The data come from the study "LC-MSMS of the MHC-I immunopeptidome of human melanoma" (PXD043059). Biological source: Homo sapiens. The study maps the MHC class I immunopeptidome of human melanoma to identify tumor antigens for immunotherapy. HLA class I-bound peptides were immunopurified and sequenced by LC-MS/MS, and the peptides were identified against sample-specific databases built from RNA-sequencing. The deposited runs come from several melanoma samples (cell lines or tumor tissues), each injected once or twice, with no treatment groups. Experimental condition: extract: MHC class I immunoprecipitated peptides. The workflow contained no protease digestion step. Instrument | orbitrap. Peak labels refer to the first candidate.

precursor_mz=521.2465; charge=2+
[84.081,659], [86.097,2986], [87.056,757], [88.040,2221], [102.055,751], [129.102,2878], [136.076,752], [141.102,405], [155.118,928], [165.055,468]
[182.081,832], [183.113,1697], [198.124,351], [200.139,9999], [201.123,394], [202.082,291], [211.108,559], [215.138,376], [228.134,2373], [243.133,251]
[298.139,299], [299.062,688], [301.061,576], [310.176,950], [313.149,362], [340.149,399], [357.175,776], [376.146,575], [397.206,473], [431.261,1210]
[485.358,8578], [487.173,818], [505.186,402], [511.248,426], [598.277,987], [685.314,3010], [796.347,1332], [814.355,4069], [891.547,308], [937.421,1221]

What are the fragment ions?
84.081 = imm(K-NH3) | 86.097 = imm(L/I) | 87.056 = a1 | 102.055 = imm(E) | 136.076 = imm(Y) | 182.081 = y1 | 200.139 = a2 | 202.082 = internal SN | 211.108 = b2-NH3 | 215.138 = internal LE-CO | 228.134 = b2 | 243.133 = internal LE | 310.176 = y2 | 340.149 = b3-NH3 | 357.175 = b3 | 376.146 = internal SSNS | 397.206 = y3 | 511.248 = y4 | 598.277 = y5 | 685.314 = y6 | 796.347 = y7-H2O | 814.355 = y7

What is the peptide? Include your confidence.
NLESSNSKY
Conf.: very strong, 99%

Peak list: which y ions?
y1, y2, y3, y4, y5, y6 and y7.

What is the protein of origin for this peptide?
Cell division cycle protein 27 homolog (CDC27, P30260), residues 216 to 224.

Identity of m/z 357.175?
m/z 357.175 is due to b3, that is, the first 3 residues (NLE), charge 1+.

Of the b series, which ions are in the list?
b2 and b3.